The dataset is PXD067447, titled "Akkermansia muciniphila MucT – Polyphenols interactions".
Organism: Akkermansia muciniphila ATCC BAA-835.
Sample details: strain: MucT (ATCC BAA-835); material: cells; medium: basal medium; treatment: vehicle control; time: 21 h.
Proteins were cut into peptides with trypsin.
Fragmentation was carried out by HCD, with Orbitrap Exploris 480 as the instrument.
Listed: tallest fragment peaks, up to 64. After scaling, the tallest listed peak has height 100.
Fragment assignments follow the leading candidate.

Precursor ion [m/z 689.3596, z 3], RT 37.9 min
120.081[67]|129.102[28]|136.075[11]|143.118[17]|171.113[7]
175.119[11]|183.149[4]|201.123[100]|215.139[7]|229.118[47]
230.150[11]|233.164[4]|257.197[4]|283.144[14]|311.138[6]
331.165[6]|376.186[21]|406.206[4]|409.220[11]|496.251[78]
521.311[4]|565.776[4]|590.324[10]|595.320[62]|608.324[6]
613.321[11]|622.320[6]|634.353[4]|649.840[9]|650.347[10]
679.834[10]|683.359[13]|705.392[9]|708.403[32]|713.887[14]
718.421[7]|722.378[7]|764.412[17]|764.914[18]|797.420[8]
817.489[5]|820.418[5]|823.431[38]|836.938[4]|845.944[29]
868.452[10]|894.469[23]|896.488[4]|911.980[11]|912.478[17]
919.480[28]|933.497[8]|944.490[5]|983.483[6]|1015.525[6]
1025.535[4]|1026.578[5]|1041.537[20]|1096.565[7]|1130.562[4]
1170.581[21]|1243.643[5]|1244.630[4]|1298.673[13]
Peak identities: immonium F at 120.081; immonium Y at 136.075; y1 at 175.119; a2 at 201.123; b2 at 229.118; internal TK at 230.150; internal KK at 257.197; internal FY-CO at 283.144; internal FY at 311.138; b3 at 376.186; y3 at 409.220; y4 at 496.251; internal YTKK at 521.311; y5 at 595.320; b10-H2O^2 at 613.321; b10^2 at 622.320; y11^2 at 649.840; y11^2 isotope at 650.347; b11^2 at 679.834; prec-H2O^3 at 683.359; y6 at 708.403; y12^2 at 713.887; y13^2 at 764.412; y13^2 isotope at 764.914; b14-H2O^2 at 820.418; y7 at 823.431; y14-H2O^2 at 836.938; y14^2 at 845.944; y8 at 894.469; b7 at 896.488; y15^2 at 919.480; b8 at 1025.535; y9 at 1041.537; y10 at 1170.581; b10 at 1243.643; y11 at 1298.673
Match: DLFYTKKEFADLVSYAR
Confidence in the match: firm
Not ruled out: none
Modifications: none | Elemental formula: C97H144N22O28 | Monoisotopic mass: 2065.0520 Da | Precursor mass error: +2.4 ppm | Share of listed intensity explained: 78% | Bond coverage: 14 of 16 | Organism: Akkermansia muciniphila | Neutral mass: 2065.057 Da | Residues the ladder does not order: D1-L2, Y15-A16
Further peaks fit a co-eluting peptide: GIPTMILVDKDGKPIQSSQNMEQLVKAIGSSR (5+), giving b2 at 171.113; y4 at 406.206; y6 at 590.324; y7 at 718.421; y8 at 817.489